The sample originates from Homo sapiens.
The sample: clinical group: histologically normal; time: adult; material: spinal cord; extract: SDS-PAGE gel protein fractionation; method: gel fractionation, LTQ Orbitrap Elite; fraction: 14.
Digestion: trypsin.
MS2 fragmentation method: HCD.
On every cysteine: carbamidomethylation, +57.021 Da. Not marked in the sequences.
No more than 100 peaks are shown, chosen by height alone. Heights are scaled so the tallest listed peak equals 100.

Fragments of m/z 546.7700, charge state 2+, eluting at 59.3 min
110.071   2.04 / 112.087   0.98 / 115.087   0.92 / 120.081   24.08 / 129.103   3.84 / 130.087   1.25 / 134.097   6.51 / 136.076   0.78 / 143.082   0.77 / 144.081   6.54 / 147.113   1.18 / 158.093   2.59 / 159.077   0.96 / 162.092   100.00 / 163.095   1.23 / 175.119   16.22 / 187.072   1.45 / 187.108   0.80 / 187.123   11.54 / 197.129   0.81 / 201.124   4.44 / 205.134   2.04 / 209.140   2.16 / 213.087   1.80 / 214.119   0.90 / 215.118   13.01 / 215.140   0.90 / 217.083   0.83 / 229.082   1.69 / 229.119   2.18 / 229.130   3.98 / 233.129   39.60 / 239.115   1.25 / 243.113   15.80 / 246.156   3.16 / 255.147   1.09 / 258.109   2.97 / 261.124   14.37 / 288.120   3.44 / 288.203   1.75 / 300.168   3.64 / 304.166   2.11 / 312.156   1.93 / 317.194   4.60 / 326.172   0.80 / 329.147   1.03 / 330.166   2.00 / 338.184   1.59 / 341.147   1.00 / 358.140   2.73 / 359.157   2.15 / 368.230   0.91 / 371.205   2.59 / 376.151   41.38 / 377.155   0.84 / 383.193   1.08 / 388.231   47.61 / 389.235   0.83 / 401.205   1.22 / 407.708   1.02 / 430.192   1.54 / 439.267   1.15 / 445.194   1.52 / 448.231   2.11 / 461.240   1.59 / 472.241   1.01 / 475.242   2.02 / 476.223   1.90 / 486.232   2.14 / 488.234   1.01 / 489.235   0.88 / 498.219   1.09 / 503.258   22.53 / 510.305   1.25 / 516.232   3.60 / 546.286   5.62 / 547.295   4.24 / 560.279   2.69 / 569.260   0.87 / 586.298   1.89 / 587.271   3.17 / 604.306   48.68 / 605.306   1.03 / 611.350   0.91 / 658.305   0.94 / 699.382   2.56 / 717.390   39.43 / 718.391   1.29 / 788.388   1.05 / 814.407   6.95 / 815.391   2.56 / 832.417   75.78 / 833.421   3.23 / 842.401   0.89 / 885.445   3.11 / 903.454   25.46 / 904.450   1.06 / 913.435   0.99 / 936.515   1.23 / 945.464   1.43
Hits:
  (ac)-FADLTDAAAR - very strong
Monoisotopic mass: 1091.5247 Da
Precursor error: +0.6 ppm
From protein: Glial fibrillary acidic protein (GFAP, P14136)
Residues: 261-270
Precursor neutral mass: 1091.525 Da
Residues the ladder does not order: none
Peak labels:
- 112.087: imm R-NH3
- 115.087: internal AA-CO
- 120.081: imm F
- 143.082: internal AA
- 158.093: y1-NH3
- 159.077: internal AD-CO
- 162.092: a1
- 163.095: a1 13C
- 175.119: y1
- 187.072: internal AD
- 197.129: internal LT-H2O
- 201.124: internal DL-CO
- 214.119: internal AAA
- 215.140: internal LT
- 217.083: internal TD
- 229.119: internal DL
- 229.130: y2-NH3
- 233.129: a2
- 243.113: b2-H2O
- 246.156: y2
- 258.109: internal DAA
- 261.124: b2
- 288.120: internal TDA
- 300.168: y3-NH3
- 312.156: internal DLT-H2O
- 317.194: y3
- 329.147: internal DAAA
- 330.166: internal DLT
- 358.140: b3-H2O
- 359.157: internal TDAA
- 371.205: y4-NH3
- 376.151: b3
- 377.155: b3 13C
- 388.231: y4
- 389.235: y4 13C
- 401.205: internal ADLT
- 407.708: y8-H2O++
- 445.194: internal DLTD
- 486.232: y5-NH3
- 503.258: y5
- 586.298: y6-H2O
- 604.306: y6
- 605.306: y6 13C
- 699.382: y7-H2O
- 717.390: y7
- 718.391: y7 13C
- 814.407: y8-H2O
- 815.391: y8-NH3
- 832.417: y8
- 833.421: y8 13C
- 885.445: y9-H2O
- 903.454: y9
- 904.450: y9 13C